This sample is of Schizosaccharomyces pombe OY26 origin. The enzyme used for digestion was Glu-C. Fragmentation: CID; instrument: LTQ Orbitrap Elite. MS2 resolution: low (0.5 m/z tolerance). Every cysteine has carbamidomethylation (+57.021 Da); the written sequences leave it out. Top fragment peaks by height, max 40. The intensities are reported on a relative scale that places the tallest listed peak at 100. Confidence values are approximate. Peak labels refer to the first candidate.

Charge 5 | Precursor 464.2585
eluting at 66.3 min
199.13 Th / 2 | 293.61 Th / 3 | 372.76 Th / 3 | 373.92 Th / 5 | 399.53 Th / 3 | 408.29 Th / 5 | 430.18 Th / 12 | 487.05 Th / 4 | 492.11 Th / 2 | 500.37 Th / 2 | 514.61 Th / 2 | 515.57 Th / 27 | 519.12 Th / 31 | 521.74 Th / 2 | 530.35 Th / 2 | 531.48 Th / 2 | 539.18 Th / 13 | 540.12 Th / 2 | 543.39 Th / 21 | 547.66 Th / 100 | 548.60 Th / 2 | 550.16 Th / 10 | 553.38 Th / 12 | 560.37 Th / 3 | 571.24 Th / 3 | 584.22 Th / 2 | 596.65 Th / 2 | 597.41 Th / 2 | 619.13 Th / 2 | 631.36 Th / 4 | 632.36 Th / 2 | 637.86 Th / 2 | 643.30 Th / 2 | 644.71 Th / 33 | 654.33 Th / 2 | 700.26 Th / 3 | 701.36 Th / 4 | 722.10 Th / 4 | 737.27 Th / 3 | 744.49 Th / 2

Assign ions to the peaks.
430.18 y11^3+, 515.57 y14^3+ or b9^2+, 530.35 b4, 539.18 y9^2+, 543.39 y4-NH3, 553.38 y15^3+, 560.37 y4, 631.36 y5, 632.36 y5 13C, 644.71 y11^2+, 744.49 y6

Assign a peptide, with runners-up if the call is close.
MNQRMLAGKPLYVALAQRKE (prob. 99%)

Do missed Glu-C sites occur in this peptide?
No, none.

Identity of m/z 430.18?
You are looking at y11^3+ at m/z 430.18, which corresponds to the last 11 residues (PLYVALAQRKE), charge 3+.

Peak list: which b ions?
b4.

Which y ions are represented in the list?
y4, y5, y6, y9, y11 and y15.